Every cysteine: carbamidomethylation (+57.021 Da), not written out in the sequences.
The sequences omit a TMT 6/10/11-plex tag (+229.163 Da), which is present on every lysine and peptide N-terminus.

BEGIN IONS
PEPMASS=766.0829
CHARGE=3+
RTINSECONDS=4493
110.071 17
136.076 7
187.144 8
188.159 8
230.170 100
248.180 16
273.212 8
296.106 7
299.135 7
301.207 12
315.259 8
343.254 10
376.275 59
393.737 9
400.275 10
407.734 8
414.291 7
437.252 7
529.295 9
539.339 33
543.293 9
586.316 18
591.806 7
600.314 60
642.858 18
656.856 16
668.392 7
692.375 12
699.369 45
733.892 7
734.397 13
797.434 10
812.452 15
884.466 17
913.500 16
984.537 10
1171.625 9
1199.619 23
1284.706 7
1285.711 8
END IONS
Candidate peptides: {"AVREESPSNLATLCYK": "99%"}
Calculated monoisotopic mass: 2295.2299 Da
Error: -1.3 ppm
Bond coverage: 11 of 15
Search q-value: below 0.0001
Protein: Protein HID1 (Hid1, Q8R1F6)
Location: 57-72
Residues whose order the peaks leave open: R3-E5, S6-S8
Labelled peaks: 136.076 -> immonium Y | 230.170 -> cleaved tag | 273.212 -> a1 | 299.135 -> PSN internal | 301.207 -> b1 | 376.275 -> y1 | 400.275 -> b2 | 407.734 -> b5++ | 539.339 -> y2 | 543.293 -> b8++ | 591.806 -> b9-NH3++ | 600.314 -> b9++ | 656.856 -> b10++ | 668.392 -> b4-NH3 | 692.375 -> b11++ | 699.369 -> y3 | 733.892 -> b12-H2O++ | 797.434 -> b5-NH3 | 812.452 -> y4 | 884.466 -> b6-NH3 | 913.500 -> y5 | 984.537 -> y6 | 1171.625 -> a9 | 1199.619 -> b9

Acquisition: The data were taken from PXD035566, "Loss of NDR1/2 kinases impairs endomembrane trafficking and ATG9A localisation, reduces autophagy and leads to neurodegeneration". Organism(s): Mus musculus. Experimental condition: strain: C57BL/6J background; material: hippocampus; time: postnatal day 20; extract: total proteome (phospho-enrichment flow-through), high-pH reversed-phase fraction; tmt mix: 5 control and 5 Ndr1/2 double knockout hippocampi; fraction: high-pH fraction 4. The proteins underwent trypsin digestion. Fragmentation was carried out by HCD, with Orbitrap Eclipse as the instrument.